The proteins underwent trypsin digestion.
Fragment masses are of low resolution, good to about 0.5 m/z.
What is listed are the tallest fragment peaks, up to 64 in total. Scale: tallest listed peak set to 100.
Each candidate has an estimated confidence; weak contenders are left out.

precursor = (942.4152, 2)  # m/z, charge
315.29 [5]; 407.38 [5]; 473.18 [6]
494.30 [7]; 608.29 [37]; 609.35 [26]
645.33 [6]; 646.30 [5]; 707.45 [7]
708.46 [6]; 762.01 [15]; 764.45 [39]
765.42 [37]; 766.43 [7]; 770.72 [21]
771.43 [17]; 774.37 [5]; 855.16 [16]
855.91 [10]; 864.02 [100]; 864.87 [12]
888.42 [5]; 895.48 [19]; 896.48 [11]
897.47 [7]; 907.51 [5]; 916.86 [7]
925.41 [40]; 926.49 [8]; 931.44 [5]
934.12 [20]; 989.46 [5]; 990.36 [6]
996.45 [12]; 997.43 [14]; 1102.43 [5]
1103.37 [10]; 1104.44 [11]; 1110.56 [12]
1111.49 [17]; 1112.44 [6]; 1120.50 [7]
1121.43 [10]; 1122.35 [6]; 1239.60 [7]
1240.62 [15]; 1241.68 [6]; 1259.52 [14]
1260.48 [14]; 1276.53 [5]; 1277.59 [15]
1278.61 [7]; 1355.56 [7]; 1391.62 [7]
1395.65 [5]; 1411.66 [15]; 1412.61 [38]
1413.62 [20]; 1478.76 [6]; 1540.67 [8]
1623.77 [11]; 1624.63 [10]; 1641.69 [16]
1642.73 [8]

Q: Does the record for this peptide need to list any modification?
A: No, there is none to report.

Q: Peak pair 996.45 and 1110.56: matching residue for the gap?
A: Taking the difference yields 114.11, in agreement with asparagine (N), residue mass 114.04.

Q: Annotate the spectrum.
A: {"407.38": "y(3)+", "473.18": "b(4)+", "494.30": "y(4)+", "608.29": "y(5)+", "645.33": "b(6)+", "707.45": "y(6)+", "764.45": "y(7)+", "770.72": "y(14)++", "774.37": "b(7)+", "888.42": "b(8)+", "895.48": "y(8)+", "896.48": "y(8)+ iso1", "989.46": "b(9)+", "996.45": "y(9)+", "1102.43": "b(10)-H2O+", "1103.37": "b(10)-NH3+", "1110.56": "y(10)+", "1120.50": "b(10)+", "1239.60": "y(11)+", "1259.52": "b(12)-NH3+", "1276.53": "b(12)+", "1411.66": "y(13)+"}

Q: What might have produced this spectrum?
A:
1) SAWQGDENTMGVNSYPK [0.99]

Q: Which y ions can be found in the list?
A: y3, y4, y5, y6, y7, y8, y9, y10, y11, y13 and y14.